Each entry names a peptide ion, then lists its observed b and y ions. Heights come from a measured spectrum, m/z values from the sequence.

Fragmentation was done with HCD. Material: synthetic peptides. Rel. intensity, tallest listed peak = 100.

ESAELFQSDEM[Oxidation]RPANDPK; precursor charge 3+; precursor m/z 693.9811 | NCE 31
147.11	6	y1
217.08	4	b2
244.17	100	y2
288.12	7	b3
417.16	5	b4
594.77	1	y10(2+)
638.29	9	y11(2+)
641.33	2	y6
702.31	11	y12(2+)
775.85	20	y13(2+)
832.39	10	y14(2+)
896.91	4	y15(2+)
932.43	3	y16(2+)
944.46	1	y8

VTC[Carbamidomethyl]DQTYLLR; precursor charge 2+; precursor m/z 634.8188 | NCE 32
175.12	28	y1
201.12	30	b2
288.20	23	y2
361.15	2	b3
397.23	1	y6(2+)
401.29	27	y3
476.18	4	b4
534.76	22	y8(2+)
564.35	39	y4
585.28	10	y9(2+)
604.24	1	b5
665.40	53	y5
705.29	1	b6
793.46	59	y6
868.35	1	b7
908.48	87	y7
1068.51	100	y8
1169.56	23	y9

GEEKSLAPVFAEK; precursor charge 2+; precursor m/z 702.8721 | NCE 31
147.11	28	y1
187.07	45	b2
276.16	24	y2
316.11	15	b3
345.69	1	y6(2+)
347.19	36	y3
406.71	11	b8(2+)
444.21	14	b4
456.25	4	b9(2+)
494.26	41	y4
529.78	5	b10(2+)
531.24	24	b5
545.32	33	y10(2+)
565.30	3	b11(2+)
593.33	4	y5
609.84	22	y11(2+)
629.82	1	b12(2+)
644.33	15	b6
674.36	2	y12(2+)
690.38	100	y6
715.36	28	b7
761.42	62	y7
874.50	38	y8
911.48	18	b9
961.54	100	y9
1058.55	6	b10
1089.63	13	y10
1129.59	5	b11
1218.67	4	y11
1258.63	4	b12

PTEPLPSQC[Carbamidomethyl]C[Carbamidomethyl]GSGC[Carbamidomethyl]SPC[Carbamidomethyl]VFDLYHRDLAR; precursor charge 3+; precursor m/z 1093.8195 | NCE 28
175.12	33	y1
199.11	59	b2
246.16	4	y2
328.15	98	b3
359.24	58	y3
384.22	8	y6(2+)
425.20	44	b4
465.75	5	y7(2+)
474.27	12	y4
522.29	47	y8(2+)
538.29	35	b5
579.80	8	y9(2+)
635.34	3	b6
653.34	12	y10(2+)
702.87	7	y11(2+)
722.37	3	b7
831.41	22	y13(2+)
850.43	3	b8
874.93	9	y14(2+)
954.95	5	y15(2+)
983.46	25	y16(2+)
1026.97	9	y17(2+)
1043.57	47	y8
1055.48	21	y18(2+)
1135.50	20	y19(2+)
1158.60	3	y9
1170.49	6	b10
1215.51	25	y20(2+)
1279.54	8	y21(2+)
1314.55	6	b12
1323.06	9	y22(2+)
1371.57	100	b13
1371.59	100	y23(2+)
1428.13	8	y24(2+)
1476.65	38	y25(2+)
1591.70	4	y27(2+)

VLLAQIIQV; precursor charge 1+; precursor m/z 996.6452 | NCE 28
213.16	12	b2
246.14	7	y2
326.24	25	b3
359.23	6	y3
397.28	20	b4
472.31	2	y4
525.34	82	b5
600.37	6	y5
638.42	100	b6
671.41	2	y6
751.51	25	b7
784.49	1	y7
879.57	7	b8
897.58	1	y8

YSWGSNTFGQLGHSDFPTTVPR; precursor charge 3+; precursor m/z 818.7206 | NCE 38
175.12	50	y1
251.10	10	b2
272.17	66	y2
371.24	17	y3
472.29	12	y4
573.34	9	y5
578.79	13	y10(2+)
670.39	72	y6
756.38	23	y14(2+)
817.46	100	y7
932.48	28	y8
1009.49	10	y19(2+)
1019.52	65	y9
1156.57	21	y10
1213.60	54	y11
1326.68	21	y12
1511.76	23	y14

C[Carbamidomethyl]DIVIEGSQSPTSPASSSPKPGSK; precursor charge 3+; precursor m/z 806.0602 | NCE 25
147.11	2	y1
276.06	52	b2
388.22	15	y4
389.15	98	b3
488.22	65	b4
521.78	15	y11(2+)
565.30	4	y12(2+)
601.30	20	b5
613.37	6	y6
664.35	27	y14(2+)
707.86	23	y15(2+)
730.34	11	b6
771.89	8	y16(2+)
815.41	20	y17(2+)
843.92	76	y18(2+)
908.44	96	y19(2+)
945.50	2	y10
964.98	100	y20(2+)
1002.46	3	b9
1014.52	51	y21(2+)
1042.55	21	y11
1071.06	13	y22(2+)
1089.49	4	b10
1129.58	6	y12
1327.69	10	y14
1414.72	4	y15